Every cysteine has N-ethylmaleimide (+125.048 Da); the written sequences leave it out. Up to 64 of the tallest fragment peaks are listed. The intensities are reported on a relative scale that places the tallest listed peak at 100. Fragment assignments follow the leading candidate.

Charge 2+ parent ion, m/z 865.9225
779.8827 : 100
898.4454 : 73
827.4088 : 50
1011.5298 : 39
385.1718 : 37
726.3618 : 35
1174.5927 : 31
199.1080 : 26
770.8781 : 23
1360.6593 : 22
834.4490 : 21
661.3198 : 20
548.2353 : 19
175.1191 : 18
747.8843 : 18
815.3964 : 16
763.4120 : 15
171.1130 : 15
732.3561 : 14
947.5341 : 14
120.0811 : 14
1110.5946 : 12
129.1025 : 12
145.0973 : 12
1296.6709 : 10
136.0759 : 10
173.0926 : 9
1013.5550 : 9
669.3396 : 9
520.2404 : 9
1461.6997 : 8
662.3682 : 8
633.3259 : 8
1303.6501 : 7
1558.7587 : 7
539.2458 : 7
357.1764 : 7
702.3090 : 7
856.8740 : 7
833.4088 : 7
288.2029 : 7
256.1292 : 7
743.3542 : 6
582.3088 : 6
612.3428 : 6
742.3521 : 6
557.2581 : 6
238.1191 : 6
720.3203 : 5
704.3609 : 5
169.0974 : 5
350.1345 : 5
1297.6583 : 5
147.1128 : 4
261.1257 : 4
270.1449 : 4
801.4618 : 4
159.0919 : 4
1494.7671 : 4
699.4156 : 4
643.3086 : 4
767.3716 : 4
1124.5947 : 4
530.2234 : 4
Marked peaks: 120.0811 is imm. F, 136.0759 is imm. Y, 145.0973 is a2, 169.0974 is internal AP, 171.1130 is internal PT-CO, 173.0926 is b2, 175.1191 is y1, 199.1080 is internal PT, 238.1191 is internal PTG-H2O, 256.1292 is internal PTG, 261.1257 is internal M[+15.9949]I, 270.1449 is b3, 288.2029 is y2, 350.1345 is internal GEY, 385.1718 is internal PTGE, 539.2458 is b6-H2O, 548.2353 is internal PTGEY, 557.2581 is b6, 582.3088 is y4, 661.3198 is internal PTGEYL, 669.3396 is y5, 702.3090 is b7-H2O, 720.3203 is b7, 726.3618 is y6, 747.8843 is y14-CH4SO^2+, 763.4120 is y7-CH4SO, 770.8781 is y14-H2O^2+, 779.8827 is y14^2+, 815.3964 is y15^2+, 827.4088 is y7, 833.4088 is b8, 834.4490 is y8-CH4SO, 898.4454 is y8, 947.5341 is y9-CH4SO, 1011.5298 is y9, 1110.5946 is y10-CH4SO, 1174.5927 is y10, 1360.6593 is y12, 1461.6997 is y13, 1494.7671 is y14-CH4SO, 1558.7587 is y14
Assignment: TAPTGEYLATGSFM[+15.9949]IR
Confidence: 0.99
Modified residues: oxidation on M14
Molecular formula: C76H119N19O25S
Calculated monoisotopic mass: 1729.8345 Da
Precursor mass error: -2.4 ppm
Share of listed intensity explained: 83%
Cleavages seen: 13 of 15

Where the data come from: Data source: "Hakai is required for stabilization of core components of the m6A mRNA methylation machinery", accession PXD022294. Source organism: Drosophila melanogaster. Sample details: strain: S2R+; material: cells; genotype: control knockdown (lacZ dsRNA). Protease: trypsin. Acquisition details: instrument Q Exactive Plus, fragmentation HCD.